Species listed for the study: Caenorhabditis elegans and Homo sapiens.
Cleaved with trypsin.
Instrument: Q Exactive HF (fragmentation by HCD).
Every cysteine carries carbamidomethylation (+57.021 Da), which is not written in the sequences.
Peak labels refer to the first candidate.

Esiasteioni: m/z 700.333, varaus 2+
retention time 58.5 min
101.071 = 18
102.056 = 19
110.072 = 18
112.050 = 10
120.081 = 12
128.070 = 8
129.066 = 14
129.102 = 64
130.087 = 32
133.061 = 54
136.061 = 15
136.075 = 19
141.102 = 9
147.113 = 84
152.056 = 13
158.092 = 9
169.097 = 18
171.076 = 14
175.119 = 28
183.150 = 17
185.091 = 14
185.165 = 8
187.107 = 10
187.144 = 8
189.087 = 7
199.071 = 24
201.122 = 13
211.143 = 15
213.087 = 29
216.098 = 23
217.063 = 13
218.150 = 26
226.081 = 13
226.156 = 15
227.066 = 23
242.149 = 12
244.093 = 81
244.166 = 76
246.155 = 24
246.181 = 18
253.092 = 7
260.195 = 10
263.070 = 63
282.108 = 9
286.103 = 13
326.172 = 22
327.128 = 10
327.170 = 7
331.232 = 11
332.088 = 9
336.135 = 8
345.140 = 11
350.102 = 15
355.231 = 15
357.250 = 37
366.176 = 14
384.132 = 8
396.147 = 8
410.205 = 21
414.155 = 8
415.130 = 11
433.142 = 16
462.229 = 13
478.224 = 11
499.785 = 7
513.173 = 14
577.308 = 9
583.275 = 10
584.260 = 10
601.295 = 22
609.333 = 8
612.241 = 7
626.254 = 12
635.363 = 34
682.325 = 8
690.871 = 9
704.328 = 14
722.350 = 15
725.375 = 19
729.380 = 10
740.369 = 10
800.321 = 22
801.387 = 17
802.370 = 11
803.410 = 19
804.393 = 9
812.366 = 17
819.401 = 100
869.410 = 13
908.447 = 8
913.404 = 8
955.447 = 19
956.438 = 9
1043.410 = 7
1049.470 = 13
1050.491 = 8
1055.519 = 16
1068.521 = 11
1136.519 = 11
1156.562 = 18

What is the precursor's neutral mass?
Applying (m/z − 1.00728) × 2 yields 1398.651 Da.

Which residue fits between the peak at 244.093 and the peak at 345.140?
Taking the difference yields 101.047, in agreement with threonine (T), residue mass 101.048.

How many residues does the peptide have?
12 residues in total.

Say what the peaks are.
imm Q (101.071), imm E (102.056), imm H (110.072), y1-H2O+ (129.102), y1-NH3+ (130.087), y1+ (147.113), a2+ (216.098), b2-H2O+ (226.081), y2-H2O+ (226.156), b2-NH3+ (227.066), b2+ (244.093), y2+ (244.166), int. DIP (326.172), b3-H2O+ (327.128), b3+ (345.140), y3+ (357.250), int. HDI (366.176), int. MHD (384.132), int. EMHD (513.173), y5+ (609.333), y6+ (740.369), y7+ (869.410), b9+ (1043.410), y9+ (1055.519), y10+ (1156.562)

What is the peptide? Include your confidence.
{"DQTSVEMHDIPK": "99%"}

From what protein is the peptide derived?
Amiloride-sensitive sodium channel (del-6, Q8MPW0, Caenorhabditis elegans), residues 7 to 18.

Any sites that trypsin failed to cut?
Missed sites: 0.

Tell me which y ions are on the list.
y1, y2, y3, y5, y6, y7, y9 and y10.